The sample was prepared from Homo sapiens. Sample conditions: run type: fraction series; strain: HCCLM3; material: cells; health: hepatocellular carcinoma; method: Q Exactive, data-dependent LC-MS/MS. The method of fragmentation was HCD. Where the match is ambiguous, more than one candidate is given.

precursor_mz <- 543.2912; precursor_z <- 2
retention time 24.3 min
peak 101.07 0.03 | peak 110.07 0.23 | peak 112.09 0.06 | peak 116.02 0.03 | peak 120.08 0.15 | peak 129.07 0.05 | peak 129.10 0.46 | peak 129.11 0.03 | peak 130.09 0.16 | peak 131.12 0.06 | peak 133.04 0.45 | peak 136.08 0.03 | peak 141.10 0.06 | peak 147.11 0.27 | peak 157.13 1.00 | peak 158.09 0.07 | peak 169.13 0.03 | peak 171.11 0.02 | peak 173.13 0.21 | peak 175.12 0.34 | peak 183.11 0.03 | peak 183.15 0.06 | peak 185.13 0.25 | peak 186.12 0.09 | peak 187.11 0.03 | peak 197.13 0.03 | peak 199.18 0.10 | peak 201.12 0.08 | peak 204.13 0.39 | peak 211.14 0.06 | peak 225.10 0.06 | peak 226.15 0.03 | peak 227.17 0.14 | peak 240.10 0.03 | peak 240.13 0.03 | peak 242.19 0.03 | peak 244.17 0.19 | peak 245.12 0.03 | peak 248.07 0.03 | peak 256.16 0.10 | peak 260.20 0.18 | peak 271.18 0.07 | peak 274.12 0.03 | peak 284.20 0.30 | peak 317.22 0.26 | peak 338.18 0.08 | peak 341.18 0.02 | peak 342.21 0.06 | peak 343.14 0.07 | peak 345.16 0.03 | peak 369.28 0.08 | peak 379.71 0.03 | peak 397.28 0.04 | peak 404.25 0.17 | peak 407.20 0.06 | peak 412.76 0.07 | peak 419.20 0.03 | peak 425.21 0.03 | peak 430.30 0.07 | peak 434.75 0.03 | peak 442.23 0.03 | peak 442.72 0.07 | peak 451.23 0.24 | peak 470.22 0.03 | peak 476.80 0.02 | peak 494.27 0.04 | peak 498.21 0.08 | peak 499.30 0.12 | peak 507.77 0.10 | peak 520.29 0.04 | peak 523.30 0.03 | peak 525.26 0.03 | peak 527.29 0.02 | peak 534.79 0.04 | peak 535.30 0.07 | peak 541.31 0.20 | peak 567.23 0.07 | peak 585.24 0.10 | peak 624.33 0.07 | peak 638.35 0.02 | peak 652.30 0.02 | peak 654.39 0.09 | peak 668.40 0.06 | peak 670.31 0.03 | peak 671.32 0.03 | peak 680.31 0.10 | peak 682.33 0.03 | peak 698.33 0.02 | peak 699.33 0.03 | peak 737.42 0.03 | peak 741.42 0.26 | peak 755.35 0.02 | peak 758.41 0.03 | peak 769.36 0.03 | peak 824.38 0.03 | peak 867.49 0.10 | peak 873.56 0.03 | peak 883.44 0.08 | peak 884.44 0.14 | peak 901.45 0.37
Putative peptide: ALC(+57.02)SLHSIGK
Chance of being right: 99%
Formula: C46H80N14O14S
Calculated monoisotopic mass: 1084.5699 Da
Precursor mass error: -1.9 ppm
Share of listed intensity explained: 58%
Protein match: Macrophage migration inhibitory factor (MIF, P14174)
Species: Homo sapiens
Measured neutral mass: 1084.568 Da
Residues whose order the peaks leave open: none
Peak identities:
| m/z | ion |
|---|---|
| 110.07 | Imm-H |
| 129.10 | y1-H2O |
| 130.09 | y1-NH3 |
| 133.04 | Imm-C(cam) |
| 147.11 | y1 |
| 157.13 | a2 |
| 171.11 | internal IG |
| 173.13 | internal SL-CO |
| 183.11 | internal SL-H2O |
| 185.13 | b2 |
| 186.12 | y2-H2O |
| 187.11 | y2-NH3 |
| 201.12 | internal SL |
| 204.13 | y2 |
| 225.10 | internal HS |
| 248.07 | internal C(+57.02)S |
| 317.22 | y3 |
| 338.18 | internal SLH |
| 345.16 | b3 |
| 404.25 | y4 |
| 425.21 | internal SLHS |
| 442.23 | y8-H2O++ |
| 442.72 | y8-NH3++ |
| 451.23 | y8++ |
| 498.21 | internal C(+57.02)SLH |
| 507.77 | y9++ |
| 523.30 | y5-H2O |
| 541.31 | y5 |
| 654.39 | y6 |
| 682.33 | b6 |
| 741.42 | y7 |
| 769.36 | b7 |
| 883.44 | y8-H2O |
| 901.45 | y8 |